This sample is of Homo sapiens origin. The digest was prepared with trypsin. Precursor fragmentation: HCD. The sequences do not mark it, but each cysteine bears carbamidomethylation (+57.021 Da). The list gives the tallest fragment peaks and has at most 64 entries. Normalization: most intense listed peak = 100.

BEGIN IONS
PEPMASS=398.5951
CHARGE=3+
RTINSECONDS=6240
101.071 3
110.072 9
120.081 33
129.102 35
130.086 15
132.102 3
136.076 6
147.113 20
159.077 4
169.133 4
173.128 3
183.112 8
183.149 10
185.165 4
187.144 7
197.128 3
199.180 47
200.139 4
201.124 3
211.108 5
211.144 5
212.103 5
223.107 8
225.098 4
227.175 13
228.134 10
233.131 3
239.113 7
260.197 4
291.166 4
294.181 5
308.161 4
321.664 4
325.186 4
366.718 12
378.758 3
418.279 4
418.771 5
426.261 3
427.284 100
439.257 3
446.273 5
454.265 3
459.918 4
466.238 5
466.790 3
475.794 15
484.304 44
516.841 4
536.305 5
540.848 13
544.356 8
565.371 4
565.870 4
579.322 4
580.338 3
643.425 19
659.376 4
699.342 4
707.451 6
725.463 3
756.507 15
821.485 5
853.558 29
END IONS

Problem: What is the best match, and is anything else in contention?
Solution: LLNPLVRQLK
ID confidence: 99%

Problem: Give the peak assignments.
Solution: 101.071 = immonium Q, 129.102 = y1-H2O, 130.086 = y1-NH3, 147.113 = y1, 183.149 = int. PL-CO, 199.180 = a2, 200.139 = int. LN-CO, 211.144 = int. PL, 212.103 = int. NP, 227.175 = b2, 228.134 = int. LN, 260.197 = y2, 325.186 = int. LNP, 378.758 = y6^2, 418.771 = y7-NH3^2, 427.284 = y7^2, 475.794 = y8-NH3^2, 484.304 = y8^2, 540.848 = y9^2, 544.356 = y4, 643.425 = y5, 707.451 = int. PLVRQL, 756.507 = y6, 853.558 = y7

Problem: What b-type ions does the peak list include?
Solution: b2.

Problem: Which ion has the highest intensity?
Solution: The ion at m/z 427.284 is y7^2, corresponding to the last 7 residues (PLVRQLK), charge 2+.

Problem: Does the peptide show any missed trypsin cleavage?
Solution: Uncut after R7; total 1.